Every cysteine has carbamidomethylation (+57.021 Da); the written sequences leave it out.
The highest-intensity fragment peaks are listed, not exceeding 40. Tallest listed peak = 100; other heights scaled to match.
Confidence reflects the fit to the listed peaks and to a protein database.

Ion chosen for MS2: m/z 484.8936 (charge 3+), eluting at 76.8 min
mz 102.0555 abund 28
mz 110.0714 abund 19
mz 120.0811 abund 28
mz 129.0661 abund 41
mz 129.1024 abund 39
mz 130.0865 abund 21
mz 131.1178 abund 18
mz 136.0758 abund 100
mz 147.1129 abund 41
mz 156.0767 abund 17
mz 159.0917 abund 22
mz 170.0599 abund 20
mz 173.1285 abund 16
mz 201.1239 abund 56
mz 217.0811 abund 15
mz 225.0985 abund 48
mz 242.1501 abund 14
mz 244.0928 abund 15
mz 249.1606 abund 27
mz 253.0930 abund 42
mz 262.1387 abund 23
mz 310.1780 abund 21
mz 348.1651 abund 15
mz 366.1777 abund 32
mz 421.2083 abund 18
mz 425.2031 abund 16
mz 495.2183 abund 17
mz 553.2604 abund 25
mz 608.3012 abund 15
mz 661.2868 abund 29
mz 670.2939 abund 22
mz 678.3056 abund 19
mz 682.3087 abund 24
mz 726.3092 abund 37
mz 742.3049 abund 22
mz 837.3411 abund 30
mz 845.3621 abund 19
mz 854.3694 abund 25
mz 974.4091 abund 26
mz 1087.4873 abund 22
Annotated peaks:
147.1129 → y1
310.1780 → y2
553.2604 → y4
682.3087 → y5
845.3621 → y6
974.4091 → y7
1087.4873 → y8
670.2939 → y10^2+
366.1777 → b3
608.3012 → b5
129.1024 → y1-H2O
130.0865 → y1-NH3
421.2083 → y3-NH3
661.2868 → y10-H2O^2+
348.1651 → b3-H2O
201.1239 → a2
225.0985 → N(+0.98)H-CO internal
244.0928 → DQ internal
253.0930 → N(+0.98)H internal
495.2183 → N(+0.98)HLE internal
102.0555 → immonium E
110.0714 → immonium H
136.0758 → immonium Y
Sequence: IN(+0.98)HLEYEDQYK
Conf.: 99%
Not ruled out: none close
Elemental formula: C65H93N15O23; Bonds covered: 8 of 10; Measured neutral mass: 1451.659 Da

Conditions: Material from Homo sapiens was analysed. Proteomes of microdissected cells from formalin-fixed paraffin-embedded human colorectal normal mucosa, adenoma and cancer were compared. The design supports comparison of disease groups across patients, with several runs per patient sample. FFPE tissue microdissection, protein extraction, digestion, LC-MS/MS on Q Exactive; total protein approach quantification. Experimental condition: material: colorectal tissue, microdissected cells (FFPE); clinical group: normal mucosa. The digest was prepared with trypsin. The experiment used HCD for fragmentation.